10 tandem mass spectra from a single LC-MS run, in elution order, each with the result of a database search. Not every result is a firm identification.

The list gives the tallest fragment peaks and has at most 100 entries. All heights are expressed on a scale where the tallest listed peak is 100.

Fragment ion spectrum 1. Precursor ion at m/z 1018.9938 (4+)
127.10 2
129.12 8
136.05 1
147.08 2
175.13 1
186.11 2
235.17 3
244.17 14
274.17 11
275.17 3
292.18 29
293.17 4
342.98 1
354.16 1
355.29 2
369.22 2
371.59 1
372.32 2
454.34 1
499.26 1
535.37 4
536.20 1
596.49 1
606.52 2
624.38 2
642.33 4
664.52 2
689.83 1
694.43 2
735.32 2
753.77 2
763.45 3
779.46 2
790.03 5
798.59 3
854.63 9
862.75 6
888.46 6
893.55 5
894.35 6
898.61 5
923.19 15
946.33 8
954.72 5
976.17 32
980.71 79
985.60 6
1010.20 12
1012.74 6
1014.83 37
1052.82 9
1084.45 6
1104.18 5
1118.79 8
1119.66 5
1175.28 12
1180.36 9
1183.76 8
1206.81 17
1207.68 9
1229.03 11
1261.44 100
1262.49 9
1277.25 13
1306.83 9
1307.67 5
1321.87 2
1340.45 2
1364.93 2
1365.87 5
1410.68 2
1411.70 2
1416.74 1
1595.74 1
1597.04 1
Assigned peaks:
- y1-H2O, 129.12
- y2, 244.17
- b3-H2O, 274.17
- b3, 292.18
- y3-NH3, 355.29
- y4, 535.37
- y4 13C, 536.20
- b8, 763.45
- b16(2+), 790.03
- y15(2+), 798.59
- b17(2+), 854.63
- y16(2+), 862.75
- y8, 893.55
- y27(3+), 923.19
- y18(2+), 954.72
- b20-H2O(2+), 976.17
- y20(2+), 1052.82
- b33(3+), 1084.45
- y32(3+), 1104.18
- b23(2+), 1118.79
- b24(2+), 1175.28
- b36(3+), 1180.36
- y37(3+), 1261.44
- b38(3+), 1277.25
- y38(3+) or b13, 1306.83
- y13, 1410.68
- y13 13C, 1411.70
Ranking:
1. GPHPSSTVGLEEDSGKESSSPVALKGQGQGFQASAEYQPK as its M+1 isotope | good, 85%
Calculated monoisotopic mass: 4070.9457 Da; Protein: Pleckstrin homology domain-containing family G member 3 (Plekhg3, Q4VAC9); Measured neutral mass: 4071.946 Da (M+1 peak)

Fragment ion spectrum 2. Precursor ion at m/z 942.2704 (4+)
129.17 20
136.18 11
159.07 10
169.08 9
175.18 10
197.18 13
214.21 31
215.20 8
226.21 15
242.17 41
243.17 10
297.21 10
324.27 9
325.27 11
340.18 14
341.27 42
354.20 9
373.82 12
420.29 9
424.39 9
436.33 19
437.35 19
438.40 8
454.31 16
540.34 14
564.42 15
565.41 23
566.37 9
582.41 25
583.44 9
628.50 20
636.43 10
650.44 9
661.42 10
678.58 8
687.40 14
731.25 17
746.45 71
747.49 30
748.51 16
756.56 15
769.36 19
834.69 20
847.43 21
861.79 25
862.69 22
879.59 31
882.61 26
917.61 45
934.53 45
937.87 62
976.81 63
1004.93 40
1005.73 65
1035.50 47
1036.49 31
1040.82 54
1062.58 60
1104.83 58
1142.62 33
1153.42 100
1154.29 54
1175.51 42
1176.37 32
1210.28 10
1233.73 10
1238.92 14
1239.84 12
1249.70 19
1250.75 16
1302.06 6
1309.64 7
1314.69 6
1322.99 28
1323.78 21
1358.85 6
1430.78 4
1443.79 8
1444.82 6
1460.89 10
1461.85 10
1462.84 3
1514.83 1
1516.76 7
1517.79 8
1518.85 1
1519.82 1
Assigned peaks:
- y1-H2O, 129.17
- a2, 214.21
- b2, 242.17
- b3-NH3, 324.27
- y6(2+), 325.27
- b3, 341.27
- y7(2+), 373.82
- y4, 420.29
- y8(2+), 424.39
- b4-H2O, 436.33
- b4-NH3, 437.35
- b4-NH3 13C, 438.40
- b4, 454.31
- b5-H2O, 564.42
- b5-NH3, 565.41
- b5-NH3 13C, 566.37
- b5, 582.41
- b5 13C, 583.44
- b6-H2O, 661.42
- y7, 746.45
- y7 13C, 747.49
- y24(3+), 769.36
- y8, 847.43
- y9, 934.53
- prec-H2O(4+), 937.87
- y19(2+), 976.81
- b22(2+) or y20(2+), 1004.93
- y10, 1035.50
- y10 13C, 1036.49
- y21(2+), 1040.82
- y23(2+), 1104.83
- y36(3+), 1142.62
- y24(2+), 1153.42
- y37(3+), 1175.51
- y25(2+), 1210.28
- y26(2+), 1238.92
- y12, 1249.70
- y12 13C, 1250.75
- b28(2+), 1309.64
- y28(2+), 1322.99
- b15-NH3, 1443.79
- b15-NH3 13C, 1444.82
- b15, 1460.89
- b15 13C, 1461.85
- y15, 1516.76
Ranking:
1. QLVLQPVKGSAPAGNPGAAGPPLKPAVTLTSTPTQGESK as its M+1 isotope | good, 85%
2. QLVLQPVKGSAPAGN(deam)PGAAGPPLKPAVTLTSTPTQGESK | speculative, 5%
Deamidation and a 13C precursor both add about 1 Da.
Calculated monoisotopic mass: 3764.0472 Da; Protein: Chromodomain-helicase-DNA-binding protein 8 (Chd8, Q09XV5); Measured neutral mass: 3765.052 Da (M+1 peak)

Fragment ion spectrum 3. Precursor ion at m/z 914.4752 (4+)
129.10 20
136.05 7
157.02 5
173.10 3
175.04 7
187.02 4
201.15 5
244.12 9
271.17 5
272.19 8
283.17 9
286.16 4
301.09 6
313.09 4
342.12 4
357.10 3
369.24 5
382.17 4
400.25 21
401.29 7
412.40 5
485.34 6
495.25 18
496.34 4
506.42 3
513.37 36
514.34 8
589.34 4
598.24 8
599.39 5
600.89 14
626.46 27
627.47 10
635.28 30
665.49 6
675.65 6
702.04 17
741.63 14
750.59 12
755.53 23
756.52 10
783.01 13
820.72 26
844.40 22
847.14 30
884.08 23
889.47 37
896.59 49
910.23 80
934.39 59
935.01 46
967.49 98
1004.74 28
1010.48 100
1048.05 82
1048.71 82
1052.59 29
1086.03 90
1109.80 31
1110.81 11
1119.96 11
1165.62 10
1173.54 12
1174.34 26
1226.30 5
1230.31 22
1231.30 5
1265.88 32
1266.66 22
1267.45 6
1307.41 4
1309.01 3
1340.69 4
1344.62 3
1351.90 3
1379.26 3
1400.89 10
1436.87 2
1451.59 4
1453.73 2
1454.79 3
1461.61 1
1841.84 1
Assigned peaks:
- a2, 129.10
- y1, 175.04
- a3, 244.12
- b3, 272.19
- b4-H2O, 382.17
- b4, 400.25
- b4 13C, 401.29
- b5-H2O, 495.25
- b5, 513.37
- b5 13C, 514.34
- y12(2+), 600.89
- b6, 626.46
- b6 13C, 627.47
- y18(3+), 635.28
- y13(2+), 665.49
- y6, 675.65
- y20(3+), 702.04
- y15(2+), 750.59
- b7, 755.53
- b7 13C, 756.52
- y22(3+), 783.01
- y23(3+), 820.72
- y24(3+), 844.40
- y26(3+), 896.59
- y27(3+), 934.39
- y28(3+), 967.49
- y29(3+), 1010.48
- y30(3+), 1048.05
- y31(3+), 1086.03
- y21(2+), 1109.80
- y22(2+), 1173.54
- y23(2+), 1230.31
- y24(2+), 1265.88
- b13, 1309.01
- y27(2+), 1400.89
- b14, 1436.87
Ranking:
1. VGDKLLEVNGVALQDAEHHEAVEALRGAGAAVQMR as its M+1 isotope | fair, 70%
2. VGDKLLEVN(deam)GVALQDAEHHEAVEALRGAGAAVQMR | speculative, 5%
Measured neutral mass: 3653.872 Da (M+1 peak)

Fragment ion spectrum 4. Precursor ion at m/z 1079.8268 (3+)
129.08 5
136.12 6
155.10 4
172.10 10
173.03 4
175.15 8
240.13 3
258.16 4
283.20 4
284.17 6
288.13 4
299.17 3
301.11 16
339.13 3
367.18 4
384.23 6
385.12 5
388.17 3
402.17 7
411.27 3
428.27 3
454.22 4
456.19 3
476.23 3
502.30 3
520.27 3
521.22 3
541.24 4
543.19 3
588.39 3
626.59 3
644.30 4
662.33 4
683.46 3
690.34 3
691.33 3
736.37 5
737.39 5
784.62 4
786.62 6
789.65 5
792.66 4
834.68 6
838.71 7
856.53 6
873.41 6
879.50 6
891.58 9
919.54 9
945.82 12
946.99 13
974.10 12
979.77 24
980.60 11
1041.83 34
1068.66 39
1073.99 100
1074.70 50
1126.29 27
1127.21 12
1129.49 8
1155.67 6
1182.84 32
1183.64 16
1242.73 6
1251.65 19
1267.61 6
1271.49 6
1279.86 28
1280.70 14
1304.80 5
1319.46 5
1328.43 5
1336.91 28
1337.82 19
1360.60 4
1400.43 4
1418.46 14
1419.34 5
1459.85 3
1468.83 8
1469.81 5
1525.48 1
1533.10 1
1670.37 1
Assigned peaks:
- immonium Y, 136.12
- b2-NH3, 155.10
- b2, 172.10
- y1, 175.15
- b3-NH3, 284.17
- b3, 301.11
- b4-H2O, 384.23
- b4, 402.17
- b6-NH3, 662.33
- b7, 736.37
- b8, 873.41
- b16(2+), 919.54
- y25(3+), 979.77
- y27(3+), 1041.83
- prec-H2O(3+), 1073.99
- y19(2+), 1126.29
- y20(2+), 1182.84
- y21(2+), 1251.65
- y23(2+), 1336.91
- y24(2+), 1418.46
Ranking:
1. NGETYNGHLVSCDNWM(ox)NIN(-nh3)LREVICTSR | speculative, 15%
2. NGETYNGHLVSCDNWM(ox)N(-nh3)INLREVICTSR | speculative, 10%
3. NGETYNGHLVSCDN(-nh3)WM(ox)NINLREVICTSR | speculative, 5%
Localization is not certain.
Measured neutral mass: 3236.459 Da

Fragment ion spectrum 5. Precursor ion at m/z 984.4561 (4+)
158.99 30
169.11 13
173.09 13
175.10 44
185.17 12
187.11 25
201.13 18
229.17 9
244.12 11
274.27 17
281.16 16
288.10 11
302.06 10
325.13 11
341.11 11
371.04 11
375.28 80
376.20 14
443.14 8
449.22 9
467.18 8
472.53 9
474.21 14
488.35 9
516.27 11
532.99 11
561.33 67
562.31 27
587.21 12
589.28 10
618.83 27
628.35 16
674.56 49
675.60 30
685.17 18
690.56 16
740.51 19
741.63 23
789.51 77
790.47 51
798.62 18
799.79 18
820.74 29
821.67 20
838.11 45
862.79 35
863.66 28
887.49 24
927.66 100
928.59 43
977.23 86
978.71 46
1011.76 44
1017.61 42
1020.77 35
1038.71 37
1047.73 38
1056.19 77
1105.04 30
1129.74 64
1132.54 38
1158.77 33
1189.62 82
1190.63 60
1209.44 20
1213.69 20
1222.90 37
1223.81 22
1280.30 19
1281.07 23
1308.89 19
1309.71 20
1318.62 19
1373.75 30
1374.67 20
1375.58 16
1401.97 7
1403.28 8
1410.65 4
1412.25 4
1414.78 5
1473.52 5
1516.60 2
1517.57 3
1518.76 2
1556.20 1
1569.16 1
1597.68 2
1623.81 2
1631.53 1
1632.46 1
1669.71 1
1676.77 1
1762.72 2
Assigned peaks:
- immonium W, 158.99
- y1, 175.10
- y2, 274.27
- y4(2+), 281.16
- b6(2+), 371.04
- y3, 375.28
- y3 13C, 376.20
- b4-NH3, 449.22
- y4, 561.33
- y4 13C, 562.31
- y5, 674.56
- b12(2+), 685.17
- b6, 740.51
- y6, 789.51
- y6 13C, 790.47
- b7, 887.49
- b16(2+), 927.66
- b17(2+), 977.23
- b28(3+) or b18-H2O(2+), 1011.76
- y8, 1017.61
- b18(2+), 1020.77
- b19(2+), 1056.19
- b20(2+), 1129.74
- y9, 1132.54
- y10, 1189.62
- y10 13C, 1190.63
- b22-H2O(2+), 1213.69
- b22(2+), 1222.90
- b23(2+), 1280.30
- b24(2+), 1308.89
- y11, 1318.62
- b26(2+), 1401.97
- b28(2+), 1516.60
- y15, 1676.77
Ranking:
1. NLHTHHFPSPLSNNQEVSAFGEDGEGDDLDLWTVR as its M+1 isotope | tentative, 55%
2. NLHTHHFPSPLSNN(deam)QEVSAFGEDGEGDDLDLWTVR | speculative, 10%
3. N(deam)LHTHHFPSPLSNNQEVSAFGEDGEGDDLDLWTVR | speculative, 10%
4. NLHTHHFPSPLSNNQ(deam)EVSAFGEDGEGDDLDLWTVR | speculative, 10%
Measured neutral mass: 3933.795 Da (M+1 peak)

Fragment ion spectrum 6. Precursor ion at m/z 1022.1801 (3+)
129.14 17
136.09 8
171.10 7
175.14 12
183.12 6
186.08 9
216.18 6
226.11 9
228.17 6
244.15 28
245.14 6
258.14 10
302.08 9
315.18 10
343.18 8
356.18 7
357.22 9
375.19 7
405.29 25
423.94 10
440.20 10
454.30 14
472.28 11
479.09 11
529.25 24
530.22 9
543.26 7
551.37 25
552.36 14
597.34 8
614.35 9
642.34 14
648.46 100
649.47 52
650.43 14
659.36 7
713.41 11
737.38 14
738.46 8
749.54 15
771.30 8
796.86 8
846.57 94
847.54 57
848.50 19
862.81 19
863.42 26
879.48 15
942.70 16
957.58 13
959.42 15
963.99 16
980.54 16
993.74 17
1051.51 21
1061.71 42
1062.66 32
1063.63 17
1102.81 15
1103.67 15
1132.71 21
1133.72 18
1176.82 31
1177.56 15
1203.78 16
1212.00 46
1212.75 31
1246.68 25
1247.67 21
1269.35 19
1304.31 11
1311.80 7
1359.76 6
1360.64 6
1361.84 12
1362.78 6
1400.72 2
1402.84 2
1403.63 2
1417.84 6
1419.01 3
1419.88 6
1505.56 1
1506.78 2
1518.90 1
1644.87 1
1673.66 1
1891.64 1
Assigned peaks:
- b2, 129.14
- y2-H2O, 226.11
- b3, 228.17
- y2, 244.15
- a4, 315.18
- b4, 343.18
- y3, 357.22
- y7(2+), 375.19
- y8(2+), 423.94
- b5-H2O, 440.20
- y4, 454.30
- b6, 529.25
- b6 13C, 530.22
- y5, 551.37
- a7, 614.35
- b7, 642.34
- y6, 648.46
- y6 13C, 649.47
- b8, 713.41
- y7, 749.54
- y8, 846.57
- y8 13C, 847.54
- y9-NH3, 957.58
- b20-H2O(2+), 993.74
- y10, 1061.71
- y10 13C, 1062.66
- y11, 1132.71
- y11 13C, 1133.72
- y22(2+), 1176.82
- y23(2+), 1212.00
- y25(2+), 1304.31
- y26(2+), 1361.84
- y14-NH3, 1400.72
- y14, 1417.84
- y14 13C, 1419.01
- b15, 1518.90
Ranking:
1. GAVDDAIAFGEKTDQEGLN(deam)ASQPTPPPLPK | fair, 65%
2. GAVDDAIAFGEKTDQEGLNASQ(deam)PTPPPLPK | speculative, 20%
Localization is not certain.
Protein: Inactive tyrosine-protein kinase PEAK1 (Peak1, Q69Z38); Measured neutral mass: 3063.518 Da

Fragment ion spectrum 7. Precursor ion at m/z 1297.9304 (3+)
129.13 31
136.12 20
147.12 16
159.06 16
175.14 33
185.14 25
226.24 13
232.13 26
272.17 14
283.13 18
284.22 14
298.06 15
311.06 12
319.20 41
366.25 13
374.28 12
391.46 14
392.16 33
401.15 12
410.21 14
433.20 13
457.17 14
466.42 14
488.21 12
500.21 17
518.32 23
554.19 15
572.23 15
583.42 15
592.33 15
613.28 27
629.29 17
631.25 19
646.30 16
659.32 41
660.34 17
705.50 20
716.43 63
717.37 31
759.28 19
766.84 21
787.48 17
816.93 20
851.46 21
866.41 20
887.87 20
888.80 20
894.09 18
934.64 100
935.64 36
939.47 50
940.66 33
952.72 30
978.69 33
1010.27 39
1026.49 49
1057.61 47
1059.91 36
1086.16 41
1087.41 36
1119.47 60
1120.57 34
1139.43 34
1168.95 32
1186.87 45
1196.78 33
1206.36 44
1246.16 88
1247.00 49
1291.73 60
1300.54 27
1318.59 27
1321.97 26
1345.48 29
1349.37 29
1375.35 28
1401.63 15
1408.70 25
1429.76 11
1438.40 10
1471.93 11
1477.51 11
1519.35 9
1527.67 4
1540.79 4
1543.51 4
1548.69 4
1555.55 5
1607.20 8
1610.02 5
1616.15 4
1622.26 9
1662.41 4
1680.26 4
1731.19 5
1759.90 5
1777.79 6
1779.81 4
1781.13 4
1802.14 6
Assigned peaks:
- y1, 175.14
- b2-H2O, 185.14
- y2, 232.13
- b3-H2O, 298.06
- y3, 319.20
- y8(2+), 410.21
- y4, 433.20
- b5-H2O, 500.21
- b5, 518.32
- b6-H2O, 613.28
- b6, 631.25
- y6, 659.32
- y6 13C, 660.34
- y7, 716.43
- y7 13C, 717.37
- b7, 759.28
- b20(2+), 1026.49
- y32-H2O(2+), 1622.26
- y35-H2O(2+), 1779.81
Ranking:
1. TTLSDIKGSSVASTDMQTN(deam)LFCADQAALTTCGPENSGR | tentative, 45%
2. TTLSDIKGSSVASTDMQTNLFCADQAALTTCGPENSGR as its M+1 isotope | speculative, 25%
3. TTLSDIKGSSVASTDMQ(deam)TNLFCADQAALTTCGPENSGR | speculative, 15%
Deamidation and a 13C precursor both add about 1 Da.
Protein: E3 ubiquitin-protein ligase TRIM37 (Trim37, Q6PCX9); Measured neutral mass: 3890.769 Da

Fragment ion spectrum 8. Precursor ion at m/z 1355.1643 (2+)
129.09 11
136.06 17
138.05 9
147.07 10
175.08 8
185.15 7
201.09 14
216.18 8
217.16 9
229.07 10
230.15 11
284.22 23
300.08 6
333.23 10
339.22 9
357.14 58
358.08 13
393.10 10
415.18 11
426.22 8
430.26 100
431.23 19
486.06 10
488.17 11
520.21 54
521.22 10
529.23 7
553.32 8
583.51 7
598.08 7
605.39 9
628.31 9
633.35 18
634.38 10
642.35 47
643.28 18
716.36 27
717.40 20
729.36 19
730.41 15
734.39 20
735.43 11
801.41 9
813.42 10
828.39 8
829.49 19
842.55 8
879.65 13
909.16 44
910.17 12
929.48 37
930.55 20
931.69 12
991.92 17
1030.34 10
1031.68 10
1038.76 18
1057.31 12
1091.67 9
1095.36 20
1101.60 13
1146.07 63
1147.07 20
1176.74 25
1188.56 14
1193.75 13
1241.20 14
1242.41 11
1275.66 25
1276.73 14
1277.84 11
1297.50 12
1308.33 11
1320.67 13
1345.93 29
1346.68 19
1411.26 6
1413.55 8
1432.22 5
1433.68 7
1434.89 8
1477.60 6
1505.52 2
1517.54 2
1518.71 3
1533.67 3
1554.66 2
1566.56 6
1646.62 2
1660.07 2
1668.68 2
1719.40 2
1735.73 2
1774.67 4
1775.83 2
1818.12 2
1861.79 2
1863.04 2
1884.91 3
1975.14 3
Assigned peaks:
- y1-H2O, 129.09
- immonium Y, 136.06
- y1, 147.07
- a2, 201.09
- b2, 229.07
- y2, 333.23
- b3-H2O, 339.22
- b3, 357.14
- b3 13C, 358.08
- y3, 430.26
- y3 13C, 431.23
- b4, 520.21
- b4 13C, 521.22
- a5, 605.39
- b5, 633.35
- y5, 642.35
- y5 13C, 643.28
- b6-H2O, 716.36
- y6, 729.36
- b6, 734.39
- b6 13C, 735.43
- b7-H2O, 829.49
- y7, 842.55
- y8, 929.48
- y8 13C, 930.55
- y19(2+), 1038.76
- y10, 1101.60
- y21(2+), 1176.74
- y11, 1188.56
- y12, 1275.66
- y12 13C, 1276.73
- b11, 1320.67
- prec-H2O(2+), 1345.93
- b12, 1433.68
- y18, 1975.14
Ranking:
1. DLQYITISKEELSSGDSLSPDPWK as its M+1 isotope | good, 90%
Calculated monoisotopic mass: 2707.3229 Da; Protein: Afadin (Afdn, Q9QZQ1); Measured neutral mass: 2708.314 Da (M+1 peak)

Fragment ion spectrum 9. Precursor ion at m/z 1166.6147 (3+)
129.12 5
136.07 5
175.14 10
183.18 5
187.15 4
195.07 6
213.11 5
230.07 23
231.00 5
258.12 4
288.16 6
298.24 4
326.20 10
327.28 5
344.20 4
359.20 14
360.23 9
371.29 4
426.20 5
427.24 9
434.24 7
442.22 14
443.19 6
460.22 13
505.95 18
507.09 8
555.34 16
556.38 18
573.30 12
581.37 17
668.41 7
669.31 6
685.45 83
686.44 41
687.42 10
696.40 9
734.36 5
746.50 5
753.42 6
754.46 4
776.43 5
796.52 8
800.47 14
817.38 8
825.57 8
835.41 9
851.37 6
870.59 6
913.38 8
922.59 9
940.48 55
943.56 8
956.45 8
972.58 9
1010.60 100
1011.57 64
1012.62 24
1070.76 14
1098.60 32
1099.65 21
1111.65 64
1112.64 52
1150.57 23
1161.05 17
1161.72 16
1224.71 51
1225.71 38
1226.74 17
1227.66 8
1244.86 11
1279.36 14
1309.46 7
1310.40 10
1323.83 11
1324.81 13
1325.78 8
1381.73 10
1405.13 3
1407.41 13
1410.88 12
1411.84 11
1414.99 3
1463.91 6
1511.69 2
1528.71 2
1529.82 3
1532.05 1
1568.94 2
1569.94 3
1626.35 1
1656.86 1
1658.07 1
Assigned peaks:
- y1, 175.14
- b2-NH3, 213.11
- b2, 230.07
- y2, 288.16
- b3, 359.20
- b4-H2O, 442.22
- b4, 460.22
- y9(2+), 505.95
- b5-H2O, 555.34
- y10(2+) or b5-NH3, 556.38
- b5, 573.30
- y6, 685.45
- b7-H2O, 796.52
- y7, 800.47
- y9, 1010.60
- y9 13C, 1011.57
- b9, 1098.60
- b9 13C, 1099.65
- y10, 1111.65
- y10 13C, 1112.64
- y11, 1224.71
- y11 13C, 1225.71
- b23(2+), 1244.86
- y12, 1323.83
- b12, 1381.73
- b26(2+), 1407.41
- y13, 1410.88
- y13 13C, 1411.84
- b13, 1528.71
- y15, 1568.94
- b14, 1656.86
Ranking:
1. TQETILQQRPSVFQGTN(deam)GTSVITPLDPTAQLR | fair, 70%
2. TQETILQQRPSVFQGTNGTSVITPLDPTAQLR as its M+1 isotope | speculative, 15%
3. TQETILQQRPSVFQ(deam)GTNGTSVITPLDPTAQLR | speculative, 5%
Protein: Nuclear receptor corepressor 1 (Ncor1, Q60974); Measured neutral mass: 3496.822 Da

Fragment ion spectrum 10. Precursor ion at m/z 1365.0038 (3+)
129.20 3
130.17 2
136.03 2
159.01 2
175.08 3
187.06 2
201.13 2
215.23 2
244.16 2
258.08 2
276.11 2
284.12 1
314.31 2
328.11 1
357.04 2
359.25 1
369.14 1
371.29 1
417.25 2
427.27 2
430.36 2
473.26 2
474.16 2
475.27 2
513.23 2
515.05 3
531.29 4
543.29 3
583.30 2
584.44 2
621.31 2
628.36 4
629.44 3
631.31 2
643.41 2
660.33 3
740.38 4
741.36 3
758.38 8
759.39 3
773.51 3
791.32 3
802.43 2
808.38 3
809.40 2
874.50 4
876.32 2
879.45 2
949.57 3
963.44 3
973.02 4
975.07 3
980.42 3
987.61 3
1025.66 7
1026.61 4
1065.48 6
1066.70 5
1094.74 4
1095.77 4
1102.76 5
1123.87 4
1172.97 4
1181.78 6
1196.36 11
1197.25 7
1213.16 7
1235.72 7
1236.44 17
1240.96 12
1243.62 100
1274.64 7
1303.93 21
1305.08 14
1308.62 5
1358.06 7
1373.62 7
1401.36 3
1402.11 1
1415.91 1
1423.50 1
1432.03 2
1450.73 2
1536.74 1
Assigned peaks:
- immonium Y, 136.03
- y1, 175.08
- y3, 417.25
- y4-H2O, 513.23
- y4, 531.29
- b6, 543.29
- y5, 660.33
- b8-H2O, 740.38
- b8, 758.38
- b8 13C, 759.39
- y6, 773.51
- y7, 874.50
- b19-H2O(2+), 949.57
- y8, 987.61
- b11, 1065.48
- y9, 1102.76
- y22(2+), 1196.36
- b25-H2O(2+), 1213.16
- y12, 1373.62
Ranking:
1. LGDGEASQPPLPESPPQSQLNGGDALYVTADLTLENNQR as its M+1 isotope | fair, 70%
2. LGDGEASQPPLPESPPQSQLN(deam)GGDALYVTADLTLENNQR | speculative, 15%
Deamidation and a 13C precursor both add about 1 Da.
Protein: Pleckstrin homology domain-containing family G member 3 (Plekhg3, Q4VAC9); Measured neutral mass: 4091.990 Da (M+1 peak)

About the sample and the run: This one is from Mus musculus. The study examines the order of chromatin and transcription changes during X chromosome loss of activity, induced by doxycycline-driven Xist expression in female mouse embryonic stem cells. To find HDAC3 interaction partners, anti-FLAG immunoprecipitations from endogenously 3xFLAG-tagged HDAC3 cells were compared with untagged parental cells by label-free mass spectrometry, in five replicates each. Experimental condition: strain: TX1072 female embryonic stem cell line or derived clone; material: embryonic stem cell nuclear extract; extract: anti-FLAG immunoprecipitation, on-bead digest. Proteins were cut into peptides with trypsin. Fragmentation: HCD; instrument: Orbitrap Fusion. Fragment m/z values are accurate only to about 0.5.